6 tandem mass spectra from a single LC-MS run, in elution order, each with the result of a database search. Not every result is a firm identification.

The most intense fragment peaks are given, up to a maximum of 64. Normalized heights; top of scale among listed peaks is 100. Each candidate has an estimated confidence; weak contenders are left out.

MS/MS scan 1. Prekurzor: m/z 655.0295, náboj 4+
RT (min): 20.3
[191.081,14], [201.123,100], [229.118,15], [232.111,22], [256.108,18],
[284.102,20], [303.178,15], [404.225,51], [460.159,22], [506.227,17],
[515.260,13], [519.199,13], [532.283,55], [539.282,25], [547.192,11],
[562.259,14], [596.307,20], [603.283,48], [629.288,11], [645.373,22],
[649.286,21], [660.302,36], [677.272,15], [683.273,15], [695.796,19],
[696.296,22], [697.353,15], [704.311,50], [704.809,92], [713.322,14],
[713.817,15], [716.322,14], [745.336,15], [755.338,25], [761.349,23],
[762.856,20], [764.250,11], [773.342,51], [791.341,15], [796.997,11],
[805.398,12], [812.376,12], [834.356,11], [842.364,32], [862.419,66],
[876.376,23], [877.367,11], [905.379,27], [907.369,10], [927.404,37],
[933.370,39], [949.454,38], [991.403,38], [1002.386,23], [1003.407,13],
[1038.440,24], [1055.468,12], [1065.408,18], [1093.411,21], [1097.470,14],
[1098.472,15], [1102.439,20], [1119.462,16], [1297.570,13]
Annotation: y2+ at 303.178, y3+ at 404.225, y4+ at 532.283, y5+ at 645.373, y6+ at 805.398, y7+ at 862.419, y8+ at 949.454, y11+ at 1297.570, y11++ at 649.286, y12++ at 713.322, y13++ at 762.856, y20+++ at 796.997, b2+ at 229.118, b5+ at 629.288, b6+ at 716.322, b7+ at 773.342, b8+ at 933.370, b9+ at 1093.411, y4-NH3+ at 515.260, y12-H2O++ at 704.311, y12-NH3++ at 704.809, y14-NH3++ at 834.356, b7-H2O+ at 755.338, a2+ at 201.123, a8+ at 905.379, a9+ at 1065.408, y12++ iso1 at 713.817
Best match: DLERDSGC(cam)C(cam)VQND(-h2o)HSGC(cam)IQTQR (0.85)
Formula: C100H161N37O40S3; Precursor error: +1.0 ppm; Explained intensity: 53%; Backbone bonds with an ion: 15 of 21

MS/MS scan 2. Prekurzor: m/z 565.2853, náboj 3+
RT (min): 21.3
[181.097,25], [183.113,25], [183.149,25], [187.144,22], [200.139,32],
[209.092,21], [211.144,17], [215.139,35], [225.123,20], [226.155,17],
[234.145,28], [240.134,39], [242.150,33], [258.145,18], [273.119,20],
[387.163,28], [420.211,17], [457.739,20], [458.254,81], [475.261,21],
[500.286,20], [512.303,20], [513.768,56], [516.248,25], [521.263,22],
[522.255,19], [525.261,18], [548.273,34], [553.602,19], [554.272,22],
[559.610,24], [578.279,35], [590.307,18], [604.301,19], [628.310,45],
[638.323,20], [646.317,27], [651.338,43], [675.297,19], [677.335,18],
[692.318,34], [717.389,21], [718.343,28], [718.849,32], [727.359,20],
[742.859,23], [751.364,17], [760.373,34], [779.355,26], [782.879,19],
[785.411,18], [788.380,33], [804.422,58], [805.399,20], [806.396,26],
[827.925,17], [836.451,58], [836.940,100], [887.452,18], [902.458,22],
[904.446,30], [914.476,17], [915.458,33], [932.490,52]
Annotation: y5+ at 646.317, y7++ at 458.254, y10++ at 651.338, b2+ at 242.150, b4+ at 521.263, b6+ at 779.355, b12++ at 760.373, y2-NH3+ at 273.119, y3-NH3+ at 387.163, y5-H2O+ at 628.310, y8-H2O++ at 513.768, y11-NH3++ at 718.343, b2-NH3+ at 225.123, b12-H2O++ at 751.364, prec-NH3+++ at 559.610, y11-NH3++ iso1 at 718.849
Best match: LQEKEELRELNDR and a sodium ion in place of a proton (+21.982 Da), position not fixed by the fragments (0.90)

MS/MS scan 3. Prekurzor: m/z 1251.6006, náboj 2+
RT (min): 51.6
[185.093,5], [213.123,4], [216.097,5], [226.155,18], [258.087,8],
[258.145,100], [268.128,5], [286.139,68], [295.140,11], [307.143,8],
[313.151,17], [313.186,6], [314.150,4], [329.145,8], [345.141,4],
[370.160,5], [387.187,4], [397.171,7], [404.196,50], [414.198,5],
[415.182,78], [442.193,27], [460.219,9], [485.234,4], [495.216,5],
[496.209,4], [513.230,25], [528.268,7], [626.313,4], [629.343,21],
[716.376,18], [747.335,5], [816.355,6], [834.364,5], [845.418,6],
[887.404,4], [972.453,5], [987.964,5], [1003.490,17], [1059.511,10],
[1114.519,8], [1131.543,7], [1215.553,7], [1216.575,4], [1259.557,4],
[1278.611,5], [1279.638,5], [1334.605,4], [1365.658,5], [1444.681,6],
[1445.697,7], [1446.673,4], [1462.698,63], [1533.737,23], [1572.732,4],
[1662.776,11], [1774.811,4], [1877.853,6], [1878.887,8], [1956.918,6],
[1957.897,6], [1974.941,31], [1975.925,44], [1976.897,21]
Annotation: y2+ at 307.143, y3+ at 404.196, y5+ at 629.343, y6+ at 716.376, y7+ at 845.418, y9+ at 1003.490, y10+ at 1131.543, y11+ at 1278.611, y12+ at 1365.658, y13+ at 1462.698, y14+ at 1533.737, y15+ at 1662.776, y17+ at 1877.853, y18++ at 987.964, b2+ at 286.139, b3+ at 415.182, b4+ at 528.268, y10-NH3+ at 1114.519, y13-H2O+ at 1444.681, y16-NH3++ at 887.404, y18-H2O+ at 1956.918, y18-NH3+ at 1957.897, b2-H2O+ at 268.128, b3-H2O+ at 397.171, a2+ at 258.145, a3+ at 387.187, internal-PS at 185.093, internal-SQ at 216.097, internal-PK at 226.155, internal-PSQ-H2O at 295.140, internal-PSQ at 313.151, internal-SPK at 313.186, internal-QEA at 329.145, internal-SQE at 345.141, internal-PSQE at 442.193, internal-PSFQ at 460.219, internal-PSQEA at 513.230
Best match: (cam)-DLELPSQEAPSFQGTESPKPC(cam)K (0.50) or D(cam)LELPSQEAPSFQGTESPKPC(cam)K (0.20)
The peaks do not settle the modification site.

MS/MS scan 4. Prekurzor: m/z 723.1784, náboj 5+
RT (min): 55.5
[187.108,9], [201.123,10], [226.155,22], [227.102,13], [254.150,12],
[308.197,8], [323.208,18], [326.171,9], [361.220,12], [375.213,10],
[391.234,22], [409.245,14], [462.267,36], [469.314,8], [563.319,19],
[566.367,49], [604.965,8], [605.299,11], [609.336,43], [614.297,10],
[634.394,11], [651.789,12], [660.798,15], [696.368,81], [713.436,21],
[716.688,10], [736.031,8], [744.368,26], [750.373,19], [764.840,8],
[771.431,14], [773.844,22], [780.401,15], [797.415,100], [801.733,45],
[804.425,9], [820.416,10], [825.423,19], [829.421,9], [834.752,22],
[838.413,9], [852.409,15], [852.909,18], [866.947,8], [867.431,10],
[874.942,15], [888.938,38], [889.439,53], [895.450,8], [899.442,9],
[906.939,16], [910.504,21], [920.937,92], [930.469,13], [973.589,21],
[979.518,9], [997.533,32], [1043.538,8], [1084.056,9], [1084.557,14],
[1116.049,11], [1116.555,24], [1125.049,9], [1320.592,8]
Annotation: -
Best match: not identified

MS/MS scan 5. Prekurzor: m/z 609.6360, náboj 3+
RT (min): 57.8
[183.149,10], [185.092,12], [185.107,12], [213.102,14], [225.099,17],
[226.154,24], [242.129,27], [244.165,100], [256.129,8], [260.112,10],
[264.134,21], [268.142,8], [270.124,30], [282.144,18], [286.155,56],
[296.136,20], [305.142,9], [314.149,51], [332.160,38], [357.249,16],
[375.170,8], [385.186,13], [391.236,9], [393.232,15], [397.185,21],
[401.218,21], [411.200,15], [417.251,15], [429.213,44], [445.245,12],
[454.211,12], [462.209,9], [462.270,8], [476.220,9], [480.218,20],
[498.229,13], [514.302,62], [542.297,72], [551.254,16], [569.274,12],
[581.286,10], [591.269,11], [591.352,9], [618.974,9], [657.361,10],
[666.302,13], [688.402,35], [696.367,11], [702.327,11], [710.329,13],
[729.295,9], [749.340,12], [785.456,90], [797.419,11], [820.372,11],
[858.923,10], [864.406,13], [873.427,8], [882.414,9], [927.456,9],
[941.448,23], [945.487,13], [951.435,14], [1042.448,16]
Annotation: y2+ at 244.165, y3+ at 357.249, y5+ at 591.352, y6+ at 688.402, y7+ at 785.456, y7++ at 393.232, y8+ at 945.487, b5++ at 305.142, b6+ at 710.329, b8+ at 882.414, b9+ at 1042.448, y2-H2O+ at 226.154, b4-H2O+ at 454.211, b5-H2O+ at 591.269, b5-H2O++ at 296.136, b7-H2O++ at 397.185, b8-H2O+ at 864.406, internal-PPS-H2O at 264.134, internal-PPS at 282.144, internal-PSF-H2O at 314.149, internal-PSF at 332.160, internal-AHTT at 411.200, internal-PPSF at 429.213, internal-PSFL at 445.245, internal-PPSFL at 542.297
Best match: (ac)-TWAAHTTAC(cam)PPSFLPK (0.65)

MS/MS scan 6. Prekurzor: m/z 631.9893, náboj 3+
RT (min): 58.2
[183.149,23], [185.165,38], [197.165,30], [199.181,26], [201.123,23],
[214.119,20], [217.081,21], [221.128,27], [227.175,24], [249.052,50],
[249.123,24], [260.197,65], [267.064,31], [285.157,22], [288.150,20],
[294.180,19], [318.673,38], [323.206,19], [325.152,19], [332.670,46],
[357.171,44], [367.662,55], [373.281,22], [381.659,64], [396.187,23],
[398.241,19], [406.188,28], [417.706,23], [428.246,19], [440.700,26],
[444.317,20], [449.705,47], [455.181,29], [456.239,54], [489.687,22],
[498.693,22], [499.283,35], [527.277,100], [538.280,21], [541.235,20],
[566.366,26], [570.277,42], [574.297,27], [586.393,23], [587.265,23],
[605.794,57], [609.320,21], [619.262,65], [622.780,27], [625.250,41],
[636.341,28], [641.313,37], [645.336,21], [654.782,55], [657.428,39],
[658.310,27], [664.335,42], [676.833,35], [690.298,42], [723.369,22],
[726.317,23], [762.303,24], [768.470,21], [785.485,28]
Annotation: y2+ at 260.197, y3+ at 373.281, y4+ at 444.317, y6+ at 586.393, y7+ at 657.428, y8+ at 785.485, b2+ at 288.150, b5+ at 625.250, b6+ at 762.303, b6++ at 381.659, b7++ at 455.181, b8++ at 498.693, b10++ at 619.262, b11++ at 654.782, b12++ at 690.298, y8-NH3+ at 768.470, b3-H3PO4+ at 357.171, b4-H3PO4+ at 456.239, b5-H3PO4+ at 527.277, b6-H3PO4+ at 664.335, b6-H3PO4++ at 332.670, b7-H3PO4++ at 406.188, b8-H3PO4++ at 449.705, b8-H2O++ at 489.687, b10-H3PO4++ at 570.277, b11-H3PO4++ at 605.794, b12-H3PO4++ at 641.313, b13-H3PO4++ at 676.833, internal-LL-CO at 199.181, internal-SL at 201.123, internal-AAA at 214.119, internal-LL at 227.175, internal-AAAA at 285.157
Best match: RMS(ph)VAHM(ox)SLQAAAALLK (0.98)
Formula: C77H137N24O25PS2; Precursor error: +5.0 ppm; Explained intensity: 60%; Backbone bonds with an ion: 12 of 16

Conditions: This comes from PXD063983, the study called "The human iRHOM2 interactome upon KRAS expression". Sample source (organism): Homo sapiens. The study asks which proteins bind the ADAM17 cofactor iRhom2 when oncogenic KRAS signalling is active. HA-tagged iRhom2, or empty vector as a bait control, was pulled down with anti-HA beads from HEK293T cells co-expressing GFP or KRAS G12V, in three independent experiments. Sample details: material: cells (anti-HA immunoprecipitate); genotype: HA-iRhom2 wild type; treatment: KRAS G12V expression; medium: DMEM high glucose with 10% FBS; extract: anti-HA pull-down, on-bead tryptic digest. The proteins had been digested by trypsin. Peptides were fragmented with HCD and the spectra were recorded on Q Exactive.